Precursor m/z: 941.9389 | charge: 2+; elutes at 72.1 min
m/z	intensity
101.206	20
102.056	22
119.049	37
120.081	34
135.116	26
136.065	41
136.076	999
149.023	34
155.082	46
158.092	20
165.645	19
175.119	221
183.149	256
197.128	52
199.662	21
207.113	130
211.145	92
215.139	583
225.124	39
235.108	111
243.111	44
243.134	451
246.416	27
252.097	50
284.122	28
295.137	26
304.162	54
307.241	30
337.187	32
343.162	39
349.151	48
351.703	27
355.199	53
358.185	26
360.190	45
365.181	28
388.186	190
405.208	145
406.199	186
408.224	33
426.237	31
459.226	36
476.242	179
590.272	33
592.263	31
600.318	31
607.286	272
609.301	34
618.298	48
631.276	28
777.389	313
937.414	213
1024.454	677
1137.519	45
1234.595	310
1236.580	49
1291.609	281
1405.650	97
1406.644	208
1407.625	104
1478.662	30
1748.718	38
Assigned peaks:
- a1+, 102.056
- imm(Y), 136.076
- internal GP, 155.082
- y1-NH3+, 158.092
- y1+, 175.119
- internal PI-CO, 183.149
- internal YA-CO, 207.113
- internal PI, 211.145
- a2+, 215.139
- b2-H2O+, 225.124
- internal YA, 235.108
- b2+, 243.134
- y2+, 304.162
- internal GPIS, 355.199
- b3-H2O+, 388.186
- y3+, 405.208
- b3+, 406.199
- b4-H2O+, 459.226
- y4+, 476.242
- b5+, 592.263
- y5+, 607.286
- b6-H2O+, 631.276
- y7+, 777.389
- y8+, 937.414
- y9+, 1024.454
- y10+, 1137.519
- y11+, 1234.595
- y12+, 1291.609
- y13+, 1406.644
- b13+, 1407.625
- b14+, 1478.662
Peptide call: EIYAN(deam)GPISC(cam)GIMATER
Confidence: confident, 99%
Alternative assignments: none
PTMs: deamidation on N5 and carbamidomethylation on C10
Calculated mass: 1881.8601 Da
Precursor mass error: +1.7 ppm
Bond coverage: 14 of 16
Source protein: Cathepsin Z (CTSZ, Q9UBR2)
Organism: Homo sapiens

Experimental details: Species: Homo sapiens. Sample details: material: primary macrophages; treatment: influenza A virus infection (H3N2 Udorn); time: 6 h; extract: phosphopeptide enrichment (iron affinity); method: Q Exactive positive DDA top10 HCD, 110 min gradient. The fragmentation method was HCD.